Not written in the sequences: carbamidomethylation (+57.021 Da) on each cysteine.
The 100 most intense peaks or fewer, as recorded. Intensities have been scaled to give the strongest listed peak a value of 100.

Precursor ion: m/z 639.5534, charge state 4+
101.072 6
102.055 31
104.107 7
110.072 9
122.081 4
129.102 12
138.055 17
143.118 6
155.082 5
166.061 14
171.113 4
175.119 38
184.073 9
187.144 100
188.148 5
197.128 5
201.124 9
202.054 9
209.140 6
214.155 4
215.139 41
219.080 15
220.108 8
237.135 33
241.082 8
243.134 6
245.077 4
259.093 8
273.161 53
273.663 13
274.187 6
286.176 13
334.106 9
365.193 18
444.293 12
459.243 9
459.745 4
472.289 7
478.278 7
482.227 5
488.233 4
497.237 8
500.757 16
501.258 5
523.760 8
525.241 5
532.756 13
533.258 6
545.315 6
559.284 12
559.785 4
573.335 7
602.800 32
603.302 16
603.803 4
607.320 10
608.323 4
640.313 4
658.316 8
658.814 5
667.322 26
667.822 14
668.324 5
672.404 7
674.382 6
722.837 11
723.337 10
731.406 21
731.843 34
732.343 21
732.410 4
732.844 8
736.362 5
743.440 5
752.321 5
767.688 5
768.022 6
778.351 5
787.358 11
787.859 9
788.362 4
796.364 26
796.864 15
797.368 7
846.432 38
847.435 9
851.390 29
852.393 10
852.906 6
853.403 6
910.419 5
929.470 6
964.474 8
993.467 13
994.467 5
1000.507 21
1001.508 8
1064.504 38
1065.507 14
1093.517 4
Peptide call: VHQLEEDLEEESAEKEDVRDR (confidence 99%)
Formula: C104H167N31O44 | Explained intensity: 49% | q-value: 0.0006 | Observed mass: 2554.184 Da
Explained peaks:
mz,ion
101.072,imm. Q
102.055,imm. E
110.072,imm. H
175.119,y1
209.140,a2
237.135,b2
273.161,y4²⁺
273.663,y4²⁺ 13C
365.193,b3
459.243,y7²⁺
459.745,y7²⁺ 13C
478.278,b4
488.233,y12³⁺
523.760,y8²⁺
545.315,y4
559.284,y9²⁺
559.785,y9²⁺ 13C
602.800,y10²⁺
603.302,y10²⁺ 13C
603.803,y10²⁺ 13C2
607.320,b5
608.323,b5 13C
658.316,y11-H2O²⁺
658.814,y11-H2O²⁺ 13C
667.322,y11²⁺
667.822,y11²⁺ 13C
668.324,y11²⁺ 13C2
722.837,y12-H2O²⁺
723.337,y12-H2O²⁺ 13C
731.843,y12²⁺
732.343,y12²⁺ 13C
732.844,y12²⁺ 13C2
736.362,b6
787.358,y13-H2O²⁺
787.859,y13-H2O²⁺ 13C
788.362,y13-H2O²⁺ 13C2
796.364,y13²⁺
796.864,y13²⁺ 13C
797.368,y13²⁺ 13C2
851.390,b7
852.393,b7 13C
852.906,y14²⁺
853.403,y14²⁺ 13C
910.419,y15²⁺
964.474,b8
1093.517,b9

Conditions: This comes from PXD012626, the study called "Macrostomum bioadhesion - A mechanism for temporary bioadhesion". The sample was prepared from Macrostomum lignano. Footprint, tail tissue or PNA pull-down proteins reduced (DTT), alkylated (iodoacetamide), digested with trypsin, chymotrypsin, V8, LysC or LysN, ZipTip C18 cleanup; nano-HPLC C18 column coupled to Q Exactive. Recorded for this sample: strain: DV1. For digestion, trypsin was used. MS instrument: Q Exactive | fragmentation: HCD.